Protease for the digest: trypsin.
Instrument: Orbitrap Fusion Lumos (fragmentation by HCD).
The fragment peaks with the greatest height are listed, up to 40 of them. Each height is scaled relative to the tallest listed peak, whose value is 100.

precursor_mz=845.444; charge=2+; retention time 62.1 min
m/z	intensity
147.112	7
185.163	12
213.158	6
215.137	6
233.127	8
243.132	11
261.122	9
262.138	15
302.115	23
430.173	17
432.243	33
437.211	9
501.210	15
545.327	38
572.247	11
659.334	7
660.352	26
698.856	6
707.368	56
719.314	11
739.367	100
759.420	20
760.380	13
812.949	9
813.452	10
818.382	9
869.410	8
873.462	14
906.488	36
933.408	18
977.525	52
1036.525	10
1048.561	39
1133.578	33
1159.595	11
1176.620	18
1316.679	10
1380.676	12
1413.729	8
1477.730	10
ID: VLPGM[+15.9949]QAAFVDIGLDK - 99%
Chemical formula: C76H124N18O23S; Cleavages seen: 12 of 15; Order taken from the database: V1-L2, G4-M5, G13-L14
Annotation:
147.112 y1
185.163 a2
213.158 b2
262.138 y2
302.115 int. PGM[+15.9949]
430.173 int. PGM[+15.9949]Q
432.243 y4
501.210 int. PGM[+15.9949]QA
545.327 y5
572.247 int. PGM[+15.9949]QAA
660.352 y6
707.368 y14-CH4SO 2+
739.367 y14 2+
759.420 y7
906.488 y8
977.525 y9
1048.561 y10
1159.595 y11-NH3
1176.620 y11
1316.679 y13-CH4SO
1380.676 y13
1413.729 y14-CH4SO
1477.730 y14